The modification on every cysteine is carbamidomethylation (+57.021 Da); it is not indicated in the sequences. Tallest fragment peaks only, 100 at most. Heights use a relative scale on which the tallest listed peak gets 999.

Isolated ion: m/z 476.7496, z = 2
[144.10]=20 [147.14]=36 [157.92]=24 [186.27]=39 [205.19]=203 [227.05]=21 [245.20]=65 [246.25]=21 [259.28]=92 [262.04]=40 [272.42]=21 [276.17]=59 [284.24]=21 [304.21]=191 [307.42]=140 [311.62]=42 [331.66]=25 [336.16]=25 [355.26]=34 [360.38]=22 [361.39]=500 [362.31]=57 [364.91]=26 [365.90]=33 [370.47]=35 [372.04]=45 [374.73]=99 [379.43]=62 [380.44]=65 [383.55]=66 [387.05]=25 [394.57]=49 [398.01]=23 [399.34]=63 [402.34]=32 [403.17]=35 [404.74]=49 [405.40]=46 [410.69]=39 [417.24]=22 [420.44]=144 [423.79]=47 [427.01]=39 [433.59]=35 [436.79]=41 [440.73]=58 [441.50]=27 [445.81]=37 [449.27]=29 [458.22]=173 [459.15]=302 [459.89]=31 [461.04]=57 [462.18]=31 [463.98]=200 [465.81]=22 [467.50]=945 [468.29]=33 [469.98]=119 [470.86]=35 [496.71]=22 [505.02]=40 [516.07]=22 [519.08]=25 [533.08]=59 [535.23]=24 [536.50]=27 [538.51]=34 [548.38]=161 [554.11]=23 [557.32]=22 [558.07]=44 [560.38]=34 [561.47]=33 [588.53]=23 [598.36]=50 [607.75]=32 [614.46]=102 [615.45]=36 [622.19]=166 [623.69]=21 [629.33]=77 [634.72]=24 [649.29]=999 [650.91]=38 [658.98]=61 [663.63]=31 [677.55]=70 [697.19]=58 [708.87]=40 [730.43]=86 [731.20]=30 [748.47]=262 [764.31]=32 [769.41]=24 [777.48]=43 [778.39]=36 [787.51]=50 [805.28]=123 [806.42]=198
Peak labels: 147.14 is y1, 205.19 is b2, 304.21 is b3, 374.73 is y6^2, 420.44 is y3, 467.50 is precursor-H2O^2, 548.38 is y4, 649.29 is y5, 730.43 is y6-H2O, 748.47 is y6, 787.51 is y7-H2O, 806.42 is b7
Peptide call: FGVTQICK
Estimated confidence: very high
Modified residues: only the fixed ones
Calculated monoisotopic mass: 951.4848 Da
Precursor error: -0.1 ppm
Bond coverage: 5 of 7
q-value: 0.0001
Precursor neutral mass: 951.485 Da
Residues whose order the peaks leave open: F1-G2, I6-C7

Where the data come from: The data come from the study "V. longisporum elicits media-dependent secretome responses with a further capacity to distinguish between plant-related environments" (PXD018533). Taxonomy: Verticillium longisporum. enzyme=trypsin. Mass spectrometer: LTQ Orbitrap Velos. Fragmentation method: CID. Fragment m/z values are accurate only to about 0.5.